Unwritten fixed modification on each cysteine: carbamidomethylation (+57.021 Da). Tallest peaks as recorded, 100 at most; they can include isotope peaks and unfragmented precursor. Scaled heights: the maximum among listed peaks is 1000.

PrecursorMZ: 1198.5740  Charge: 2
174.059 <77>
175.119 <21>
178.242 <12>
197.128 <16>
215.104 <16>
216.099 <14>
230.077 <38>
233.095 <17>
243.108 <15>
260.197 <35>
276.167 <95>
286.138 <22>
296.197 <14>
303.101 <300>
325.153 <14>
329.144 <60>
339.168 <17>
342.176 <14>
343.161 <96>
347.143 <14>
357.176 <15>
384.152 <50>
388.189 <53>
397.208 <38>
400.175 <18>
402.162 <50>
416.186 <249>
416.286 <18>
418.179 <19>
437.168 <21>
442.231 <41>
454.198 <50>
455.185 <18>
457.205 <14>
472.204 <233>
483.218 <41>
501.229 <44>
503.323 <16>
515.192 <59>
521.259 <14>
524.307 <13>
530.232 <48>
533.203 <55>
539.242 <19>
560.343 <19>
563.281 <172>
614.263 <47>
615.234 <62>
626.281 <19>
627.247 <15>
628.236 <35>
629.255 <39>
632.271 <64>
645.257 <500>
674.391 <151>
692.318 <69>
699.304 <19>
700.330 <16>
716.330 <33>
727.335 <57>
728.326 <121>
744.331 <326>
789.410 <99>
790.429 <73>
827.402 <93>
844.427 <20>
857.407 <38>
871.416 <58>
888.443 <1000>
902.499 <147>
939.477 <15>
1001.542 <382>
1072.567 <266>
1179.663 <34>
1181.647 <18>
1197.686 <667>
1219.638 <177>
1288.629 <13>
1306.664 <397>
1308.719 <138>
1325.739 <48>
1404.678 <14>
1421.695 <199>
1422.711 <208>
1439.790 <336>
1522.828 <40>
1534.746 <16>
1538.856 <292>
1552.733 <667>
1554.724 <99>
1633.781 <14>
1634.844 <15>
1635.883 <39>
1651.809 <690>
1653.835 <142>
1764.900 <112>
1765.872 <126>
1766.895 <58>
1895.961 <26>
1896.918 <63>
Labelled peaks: 175.119 (y1 +R), 276.167 (y2 +T), 563.281 (y5 +GTE), 692.318 (y6 +E), 888.443 (y8 +PV), 1001.542 (y9 +L), 1072.567 (y10 +A), 1219.638 (y11 +F), 1306.664 (y12 +S), 1421.695 (y13 +D), 1552.733 (y14 +M), 1651.809 (y15 +V), 1764.900 (y16 +I), 1895.961 (y17 +M), 215.104 (b2 +VD), 286.138 (b3 +A), 501.229 (b5 +NT), 632.271 (b6 +M), 844.427 (b8 +IV), 388.189 (y3-NH3), 871.416 (y8-NH3), 1404.678 (y13-NH3), 1534.746 (y14-H2O), 1633.781 (y15-H2O), 939.477 (y17-H2O^2), 483.218 (b5-H2O), 614.263 (b6-H2O), 615.234 (b6-NH3), 727.335 (b7-H2O), 728.326 (b7-NH3), 827.402 (b8-NH3), 197.128 (int PV), 216.099 (int NT), 233.095 (int TM), 402.162 (int DANT), 418.179 (int ANTM)
Likeliest peptide: VDANTMIVMDSFALPVEGTETR - almost certain, 99%
Modified residues: none | Elemental formula: C102H166N26O36S2 | Theoretical neutral mass: 2395.1399 Da | Explained intensity: 48% | Bonds covered: 16 of 21 | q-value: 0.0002 | Observed mass: 2395.133 Da

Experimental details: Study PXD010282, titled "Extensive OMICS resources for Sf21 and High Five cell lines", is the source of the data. Species listed for the study: Spodoptera frugiperda and Trichoplusia ni. Sample details: strain: High Five; material: cells; extract: tryptic peptides, high pH reversed-phase prefractionated; method: MaxQuant Andromeda peak list, HCD FTMS. Proteins were subjected to digestion with trypsin. Note that fragments of known charge are reported as if singly charged.